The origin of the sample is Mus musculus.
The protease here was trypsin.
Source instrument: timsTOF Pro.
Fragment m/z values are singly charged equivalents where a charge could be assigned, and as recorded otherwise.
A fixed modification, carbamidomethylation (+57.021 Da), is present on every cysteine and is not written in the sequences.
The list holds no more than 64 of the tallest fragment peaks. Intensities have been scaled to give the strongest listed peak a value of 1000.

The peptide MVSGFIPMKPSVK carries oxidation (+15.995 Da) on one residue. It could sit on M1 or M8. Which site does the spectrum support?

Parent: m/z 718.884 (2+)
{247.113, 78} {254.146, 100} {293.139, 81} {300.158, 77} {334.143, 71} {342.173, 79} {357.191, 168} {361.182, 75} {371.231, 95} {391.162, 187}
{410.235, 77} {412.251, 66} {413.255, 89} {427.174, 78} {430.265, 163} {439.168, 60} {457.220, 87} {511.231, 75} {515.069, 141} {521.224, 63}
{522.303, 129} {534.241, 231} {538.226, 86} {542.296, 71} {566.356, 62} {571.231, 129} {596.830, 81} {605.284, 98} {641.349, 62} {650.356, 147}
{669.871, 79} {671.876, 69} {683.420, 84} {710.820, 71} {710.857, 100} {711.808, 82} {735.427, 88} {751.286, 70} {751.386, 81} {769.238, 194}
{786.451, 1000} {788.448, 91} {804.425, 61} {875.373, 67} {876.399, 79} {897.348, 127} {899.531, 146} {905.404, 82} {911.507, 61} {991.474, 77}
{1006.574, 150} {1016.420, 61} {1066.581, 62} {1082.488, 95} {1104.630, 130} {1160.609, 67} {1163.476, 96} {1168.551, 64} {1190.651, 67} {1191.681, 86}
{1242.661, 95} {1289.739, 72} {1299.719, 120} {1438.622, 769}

The ions b4 at 391.162, y7 at 786.451 and y8 at 899.531 fit M1 and not M8. M1 carries the modification: M[Oxidation]VSGFIPMKPSVK.

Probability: 99%
Peak annotations:
b2: 247.113
b3: 334.143
b4: 391.162
y4-H2O: 412.251
y4: 430.265
b5: 538.226
y7: 786.451
y8: 899.531
y11: 1190.651
y12: 1289.739